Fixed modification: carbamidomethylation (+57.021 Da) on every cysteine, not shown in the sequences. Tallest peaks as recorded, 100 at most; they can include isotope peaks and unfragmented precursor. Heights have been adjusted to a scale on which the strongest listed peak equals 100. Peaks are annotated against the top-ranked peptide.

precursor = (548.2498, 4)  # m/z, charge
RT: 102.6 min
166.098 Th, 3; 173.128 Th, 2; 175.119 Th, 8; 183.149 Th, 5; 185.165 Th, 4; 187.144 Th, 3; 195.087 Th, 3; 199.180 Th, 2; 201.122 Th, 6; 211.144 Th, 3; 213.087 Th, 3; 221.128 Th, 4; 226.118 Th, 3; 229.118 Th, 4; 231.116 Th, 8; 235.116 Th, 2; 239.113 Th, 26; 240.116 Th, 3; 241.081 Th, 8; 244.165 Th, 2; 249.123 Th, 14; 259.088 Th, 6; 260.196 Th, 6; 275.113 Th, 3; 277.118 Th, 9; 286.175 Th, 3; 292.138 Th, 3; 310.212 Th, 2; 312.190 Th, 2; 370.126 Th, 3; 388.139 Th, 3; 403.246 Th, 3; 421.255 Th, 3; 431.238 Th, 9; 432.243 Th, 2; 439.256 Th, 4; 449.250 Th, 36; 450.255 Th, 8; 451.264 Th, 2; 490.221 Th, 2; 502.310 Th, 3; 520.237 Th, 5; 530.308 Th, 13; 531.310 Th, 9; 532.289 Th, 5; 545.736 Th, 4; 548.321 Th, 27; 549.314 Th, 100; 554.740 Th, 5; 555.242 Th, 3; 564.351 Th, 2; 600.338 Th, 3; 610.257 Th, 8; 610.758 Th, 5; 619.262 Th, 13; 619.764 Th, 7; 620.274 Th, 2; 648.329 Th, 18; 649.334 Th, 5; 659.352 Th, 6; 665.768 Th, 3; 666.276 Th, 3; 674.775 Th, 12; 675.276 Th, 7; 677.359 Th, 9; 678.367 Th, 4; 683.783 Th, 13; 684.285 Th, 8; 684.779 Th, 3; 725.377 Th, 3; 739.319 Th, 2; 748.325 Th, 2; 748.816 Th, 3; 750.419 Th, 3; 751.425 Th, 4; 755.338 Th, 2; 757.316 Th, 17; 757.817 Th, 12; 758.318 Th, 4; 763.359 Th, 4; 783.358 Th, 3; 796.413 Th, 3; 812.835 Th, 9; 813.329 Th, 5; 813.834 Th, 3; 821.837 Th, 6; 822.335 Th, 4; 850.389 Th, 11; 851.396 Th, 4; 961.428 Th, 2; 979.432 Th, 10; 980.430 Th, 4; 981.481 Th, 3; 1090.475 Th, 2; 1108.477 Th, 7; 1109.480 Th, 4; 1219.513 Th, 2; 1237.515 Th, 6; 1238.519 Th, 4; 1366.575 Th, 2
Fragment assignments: 520.237 is y_4, 648.329 is y_5, 763.359 is y_6, 850.389 is y_7, 979.432 is y_8, 490.221 is y_8²⁺, 1108.477 is y_9, 554.740 is y_9²⁺, 1237.515 is y_10, 619.262 is y_10²⁺, 683.783 is y_11²⁺, 757.316 is y_12²⁺, 821.837 is y_13²⁺, 239.113 is b_2, 449.250 is b_4, 677.359 is b_6, 961.428 is y_8-H2O, 545.736 is y_9-H2O²⁺, 1219.513 is y_10-H2O, 610.257 is y_10-H2O²⁺, 674.775 is y_11-H2O²⁺, 812.835 is y_13-H2O²⁺, 431.238 is b_4-H2O, 530.308 is b_5-H2O, 659.352 is b_6-H2O, 421.255 is a_4, 183.149 is internal PL-CO, 201.122 is internal VE-CO, 211.144 is internal PL, 229.118 is internal VE, 249.123 is internal EF-CO, 277.118 is internal EF, 310.212 is internal PLV, 312.190 is internal TPL, 439.256 is internal PLVE, 240.116 is b_2 M+1, 432.243 is b_4-H2O M+1, 450.255 is b_4 M+1, 531.310 is b_5-H2O M+1, 555.242 is y_9²⁺ M+1, 610.758 is y_10-H2O²⁺ M+1, 619.764 is y_10²⁺ M+1, 649.334 is y_5 M+1, 675.276 is y_11-H2O²⁺ M+1, 678.367 is b_6 M+1, 684.285 is y_11²⁺ M+1, 757.817 is y_12²⁺ M+1, 758.318 is y_12²⁺ M+2, 822.335 is y_13²⁺ M+1, 851.396 is y_7 M+1, 980.430 is y_8 M+1, 1109.480 is y_9 M+1, 1238.519 is y_10 M+1
Peptide candidates:
#1 HTPLVEFEEEESDKRESE, 0.99
Error: -2.7 ppm
Matched intensity: 59%
Protein match: Methylcrotonoyl-CoA carboxylase subunit alpha, mitochondrial (MCCC1, Q96RQ3)
Protein's organism: Homo sapiens
Precursor neutral mass: 2188.970 Da
Residues whose order the peaks leave open: H1-T2, P3-L4, R15-E18

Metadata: The sample was taken from Homo sapiens. The sample: material: high-grade serous ovarian tumour tissue; clinical group: high-grade serous ovarian cancer. The fragments were produced by HCD.